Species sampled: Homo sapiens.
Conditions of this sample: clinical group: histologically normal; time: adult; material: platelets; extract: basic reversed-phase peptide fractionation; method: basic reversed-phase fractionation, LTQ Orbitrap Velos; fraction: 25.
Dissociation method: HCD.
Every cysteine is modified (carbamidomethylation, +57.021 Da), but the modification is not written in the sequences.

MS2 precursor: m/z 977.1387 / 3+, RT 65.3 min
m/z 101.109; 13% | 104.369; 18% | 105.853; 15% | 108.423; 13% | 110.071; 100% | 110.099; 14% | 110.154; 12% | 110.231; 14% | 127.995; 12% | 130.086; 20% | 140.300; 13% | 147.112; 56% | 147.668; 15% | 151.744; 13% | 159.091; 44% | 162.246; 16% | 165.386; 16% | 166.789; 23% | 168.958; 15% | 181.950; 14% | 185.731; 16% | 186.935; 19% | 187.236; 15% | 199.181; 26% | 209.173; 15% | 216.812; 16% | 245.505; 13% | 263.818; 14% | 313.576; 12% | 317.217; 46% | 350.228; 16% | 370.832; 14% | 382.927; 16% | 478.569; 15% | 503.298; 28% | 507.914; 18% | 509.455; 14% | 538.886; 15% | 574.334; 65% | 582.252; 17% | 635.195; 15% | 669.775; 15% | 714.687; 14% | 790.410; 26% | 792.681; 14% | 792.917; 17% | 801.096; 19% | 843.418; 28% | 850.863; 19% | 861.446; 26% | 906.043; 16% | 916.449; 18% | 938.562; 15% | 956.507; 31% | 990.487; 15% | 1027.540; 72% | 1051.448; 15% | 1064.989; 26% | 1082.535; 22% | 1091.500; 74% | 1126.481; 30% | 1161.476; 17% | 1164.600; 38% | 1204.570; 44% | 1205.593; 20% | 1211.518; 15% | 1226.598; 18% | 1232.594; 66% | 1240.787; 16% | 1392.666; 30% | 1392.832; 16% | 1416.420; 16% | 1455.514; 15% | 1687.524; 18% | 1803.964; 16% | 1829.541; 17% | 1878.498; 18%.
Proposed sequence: ILSDREEIAHNMQSTLDDATDAWGIK
Confidence: secure
Mods: none | Chemical formula: C124H197N35O45S | Monoisotopic mass: 2928.3924 Da | Precursor mass error: +0.7 ppm | Matched intensity: 40% | From protein: Stomatin (STOM, P27105)
Annotation: 147.112 = y1 +K; 317.217 = y3 +GI; 503.298 = y4 +W; 574.334 = y5 +A; 790.410 = y7 +TD; 861.446 = y8 +A; 1091.500 = y10 +DD; 1392.666 = y13 +STL; 843.418 = b7; 956.507 = b8 +I; 1027.540 = b9 +A; 1164.600 = b10 +H; 130.086 = y1-NH3; 199.181 = a2; 110.071 = Imm-H; 159.091 = Imm-W